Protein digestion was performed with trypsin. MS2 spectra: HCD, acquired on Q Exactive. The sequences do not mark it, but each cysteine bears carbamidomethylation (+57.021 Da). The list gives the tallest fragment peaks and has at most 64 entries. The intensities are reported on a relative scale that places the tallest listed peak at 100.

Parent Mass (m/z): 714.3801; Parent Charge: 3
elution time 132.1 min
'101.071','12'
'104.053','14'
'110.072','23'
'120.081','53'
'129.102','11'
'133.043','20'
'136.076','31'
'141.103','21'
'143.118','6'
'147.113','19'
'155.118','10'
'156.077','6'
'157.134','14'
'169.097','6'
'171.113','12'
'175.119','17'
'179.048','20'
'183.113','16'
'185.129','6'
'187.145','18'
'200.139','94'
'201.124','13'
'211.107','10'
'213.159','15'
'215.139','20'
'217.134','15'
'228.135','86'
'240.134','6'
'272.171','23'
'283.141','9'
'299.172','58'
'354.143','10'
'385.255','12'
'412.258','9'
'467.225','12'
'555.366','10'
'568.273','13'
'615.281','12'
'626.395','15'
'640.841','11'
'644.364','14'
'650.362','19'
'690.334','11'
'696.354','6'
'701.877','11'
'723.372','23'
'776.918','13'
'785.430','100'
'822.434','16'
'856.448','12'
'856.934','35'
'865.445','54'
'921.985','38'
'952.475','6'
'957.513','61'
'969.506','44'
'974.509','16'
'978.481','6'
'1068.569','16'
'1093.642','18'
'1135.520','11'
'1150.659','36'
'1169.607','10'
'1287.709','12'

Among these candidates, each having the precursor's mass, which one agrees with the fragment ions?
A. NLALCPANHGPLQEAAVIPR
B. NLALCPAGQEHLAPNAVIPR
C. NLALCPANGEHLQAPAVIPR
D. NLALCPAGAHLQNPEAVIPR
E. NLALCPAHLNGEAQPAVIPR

Select A (NLALCPANHGPLQEAAVIPR).

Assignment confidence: very high
Interpreted peaks:
y1: 175.119
y2: 272.171
y3: 385.255
y5: 555.366
y6: 626.395
y10: 1093.642
y11: 1150.659
y12: 1287.709
y12++: 644.364
y15++: 785.430
y16++: 865.445
y17++: 921.985
y18++: 957.513
b2: 228.135
b3: 299.172
b4: 412.258
y15-NH3++: 776.918
y16-H2O++: 856.448
y16-NH3++: 856.934
b2-NH3: 211.107
a2: 200.139
internal-PA-CO: 141.103
internal-LA-CO: 157.134
internal-PA: 169.097
internal-LA: 185.129
internal-VI: 213.159
internal-PAN: 283.141
immonium Q: 101.071
immonium H: 110.072
immonium C(cam): 133.043
Probably co-isolated: LGSTVFVANLDYK, charge 2, m/z 713.88; its peaks: y1 147.113, b2 171.113, y6 723.372, y7 822.434, y8 969.506, y9 1068.569